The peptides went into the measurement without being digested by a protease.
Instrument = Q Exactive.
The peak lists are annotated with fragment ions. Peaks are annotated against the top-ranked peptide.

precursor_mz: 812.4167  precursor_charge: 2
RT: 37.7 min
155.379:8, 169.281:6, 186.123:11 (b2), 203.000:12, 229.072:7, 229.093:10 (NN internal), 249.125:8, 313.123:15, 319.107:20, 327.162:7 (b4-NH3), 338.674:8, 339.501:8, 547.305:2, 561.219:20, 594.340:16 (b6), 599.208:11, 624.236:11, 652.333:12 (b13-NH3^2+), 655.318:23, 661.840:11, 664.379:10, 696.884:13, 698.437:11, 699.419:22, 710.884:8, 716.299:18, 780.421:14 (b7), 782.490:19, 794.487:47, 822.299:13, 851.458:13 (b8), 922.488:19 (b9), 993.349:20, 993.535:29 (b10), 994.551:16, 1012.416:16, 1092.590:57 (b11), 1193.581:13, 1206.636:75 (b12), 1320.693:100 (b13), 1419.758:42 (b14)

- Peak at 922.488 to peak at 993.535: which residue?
  The observed gap, 71.047, agrees with the residue mass of alanine (A), 71.037.

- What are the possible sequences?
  {"GKSALHWAAAVNNVDA": "99%"}

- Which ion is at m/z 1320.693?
  At m/z 1320.693 the ion is b13, which denotes the first 13 residues (GKSALHWAAAVNN), charge 1+.

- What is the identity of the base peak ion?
  The peak at m/z 1320.693 is the ion b13, which here means the first 13 residues (GKSALHWAAAVNN), charge 1+.

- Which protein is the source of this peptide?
  Neurogenic locus notch homolog protein 1 (NOTCH1, P46531), residues 2028 to 2043.